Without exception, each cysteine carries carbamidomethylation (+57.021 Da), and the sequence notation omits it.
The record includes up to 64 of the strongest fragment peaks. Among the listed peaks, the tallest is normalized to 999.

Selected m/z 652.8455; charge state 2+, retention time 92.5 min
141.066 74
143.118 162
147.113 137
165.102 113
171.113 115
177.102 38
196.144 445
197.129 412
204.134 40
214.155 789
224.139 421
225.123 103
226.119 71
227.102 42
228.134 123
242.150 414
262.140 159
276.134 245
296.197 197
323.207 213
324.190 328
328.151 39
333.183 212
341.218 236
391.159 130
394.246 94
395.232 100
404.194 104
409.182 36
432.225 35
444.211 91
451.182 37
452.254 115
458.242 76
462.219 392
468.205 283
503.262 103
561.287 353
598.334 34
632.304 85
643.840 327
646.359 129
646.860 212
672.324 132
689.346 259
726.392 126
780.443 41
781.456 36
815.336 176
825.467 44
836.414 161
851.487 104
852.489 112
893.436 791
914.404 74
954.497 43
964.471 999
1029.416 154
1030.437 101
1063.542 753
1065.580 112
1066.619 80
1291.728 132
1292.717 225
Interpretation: QLVAGFQVEADK (firm, 99%)
Calculated monoisotopic mass: 1303.6772 Da
Precursor mass error: -0.6 ppm
Cleavages seen: 9 of 11
Protein match: Aconitate hydratase (B9G79_03475, A0A1Z3N5E4)
Position in protein: 397-408
Residues whose order the peaks leave open: Q1-L2, E9-A10
Identified fragments: y1 +K at 147.113 | y2 +D at 262.140 | y4 +EA at 462.219 | y5 +V at 561.287 | y6 +Q at 689.346 | y7 +F at 836.414 | y8 +G at 893.436 | y9 +A at 964.471 | y10 +V at 1063.542 | b2 +QL at 242.150 | b3 +V at 341.218 | y4-H2O at 444.211 | y6-NH3 at 672.324 | b2-H2O at 224.139 | b2-NH3 at 225.123 | b3-H2O at 323.207 | b3-NH3 at 324.190 | b4-H2O at 394.246 | b4-NH3 at 395.232 | b5-NH3 at 452.254 | b6-H2O at 598.334 | b7-H2O at 726.392 | b8-H2O at 825.467 | b9-H2O at 954.497 | a2 at 214.155 | prec-H2O 2+ at 643.840 | int. VA-CO at 143.118 | int. VA at 171.113 | int. QV at 228.134 | int. FQ at 276.134 | int. AGFQ at 404.194 | int. GFQV at 432.225

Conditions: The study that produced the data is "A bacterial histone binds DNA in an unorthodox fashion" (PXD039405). For digestion, trypsin was used. MS/MS fragmentation: HCD.